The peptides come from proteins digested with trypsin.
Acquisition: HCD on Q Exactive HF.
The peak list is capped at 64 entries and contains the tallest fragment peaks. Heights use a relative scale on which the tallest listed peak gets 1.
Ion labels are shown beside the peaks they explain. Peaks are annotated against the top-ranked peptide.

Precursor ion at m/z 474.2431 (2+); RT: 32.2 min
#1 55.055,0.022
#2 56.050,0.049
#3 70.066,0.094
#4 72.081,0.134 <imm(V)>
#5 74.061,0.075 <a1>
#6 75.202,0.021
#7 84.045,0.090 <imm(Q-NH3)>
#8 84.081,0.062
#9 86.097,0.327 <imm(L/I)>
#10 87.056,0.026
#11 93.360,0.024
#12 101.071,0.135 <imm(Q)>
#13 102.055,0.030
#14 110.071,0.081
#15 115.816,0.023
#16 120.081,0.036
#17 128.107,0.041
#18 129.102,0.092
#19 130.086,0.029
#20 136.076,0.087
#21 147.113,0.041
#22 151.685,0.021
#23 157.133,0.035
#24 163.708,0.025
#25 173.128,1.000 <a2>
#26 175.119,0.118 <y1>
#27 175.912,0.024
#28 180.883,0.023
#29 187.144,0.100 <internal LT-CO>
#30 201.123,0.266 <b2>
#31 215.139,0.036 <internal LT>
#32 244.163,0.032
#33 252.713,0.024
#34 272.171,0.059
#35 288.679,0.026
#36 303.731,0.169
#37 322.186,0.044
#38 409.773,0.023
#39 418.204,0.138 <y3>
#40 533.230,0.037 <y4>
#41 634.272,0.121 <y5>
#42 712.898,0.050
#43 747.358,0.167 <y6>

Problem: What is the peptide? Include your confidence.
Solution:
1. TVLTDQDR, near certain, 99%

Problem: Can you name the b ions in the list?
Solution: b2.

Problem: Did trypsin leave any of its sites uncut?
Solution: None.